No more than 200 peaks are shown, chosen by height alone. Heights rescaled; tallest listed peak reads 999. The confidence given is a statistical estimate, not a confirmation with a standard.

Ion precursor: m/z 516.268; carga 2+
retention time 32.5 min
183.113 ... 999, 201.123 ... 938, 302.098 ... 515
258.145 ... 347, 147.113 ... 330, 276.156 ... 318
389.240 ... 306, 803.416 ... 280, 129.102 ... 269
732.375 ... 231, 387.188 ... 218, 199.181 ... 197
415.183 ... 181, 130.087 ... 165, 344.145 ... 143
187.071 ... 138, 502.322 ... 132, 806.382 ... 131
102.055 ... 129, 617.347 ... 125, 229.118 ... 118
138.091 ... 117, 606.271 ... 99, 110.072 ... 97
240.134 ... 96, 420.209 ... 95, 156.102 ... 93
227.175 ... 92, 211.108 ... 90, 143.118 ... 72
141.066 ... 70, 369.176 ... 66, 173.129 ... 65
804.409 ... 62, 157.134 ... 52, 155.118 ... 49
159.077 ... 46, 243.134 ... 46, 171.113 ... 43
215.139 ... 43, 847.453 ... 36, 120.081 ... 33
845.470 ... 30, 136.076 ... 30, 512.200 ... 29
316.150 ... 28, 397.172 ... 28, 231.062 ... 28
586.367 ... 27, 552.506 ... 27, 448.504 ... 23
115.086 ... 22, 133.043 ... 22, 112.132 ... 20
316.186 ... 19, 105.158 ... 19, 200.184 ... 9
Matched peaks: y1 = 147.113, y2 = 276.156, y3 = 389.240, y4 = 502.322, y5 = 617.347, y6 = 732.375, y7 = 803.416, b2 = 229.118, b4 = 415.183, y1-H2O = 129.102, y1-NH3 = 130.087, y2-H2O = 258.145, b2-H2O = 211.108, b4-H2O = 397.172, b5-H2O = 512.200, a1 = 102.055, a2 = 201.123, a4 = 387.188, VA-CO internal = 143.118, AD-CO internal = 159.077, VA internal = 171.113, AD internal = 187.071, II-CO internal = 199.181, IE-CO internal = 215.139, II internal = 227.175, DD internal = 231.062, IE internal = 243.134, ADD internal = 302.098, DDI internal = 344.145, II-CO internal isotope = 200.184
Likeliest peptide: EVADDIIEK (very high, 99%)
Monoisotopic mass: 1030.5183 Da | Matched intensity: 70% | Backbone bonds with an ion: 7 of 8 | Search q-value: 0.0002 | From protein: Pyruvate, phosphate dikinase (ppdK, S6A7V9) | Neutral mass: 1030.521 Da

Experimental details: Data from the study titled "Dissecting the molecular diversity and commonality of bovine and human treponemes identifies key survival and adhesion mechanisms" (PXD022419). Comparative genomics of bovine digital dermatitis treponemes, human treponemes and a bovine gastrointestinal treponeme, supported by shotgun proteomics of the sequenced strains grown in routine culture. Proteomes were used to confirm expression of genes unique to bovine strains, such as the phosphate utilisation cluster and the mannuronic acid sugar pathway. Sample details: organism: Treponema pedis; material: cell pellet. Protease used: trypsin. The spectra were recorded on Q Exactive.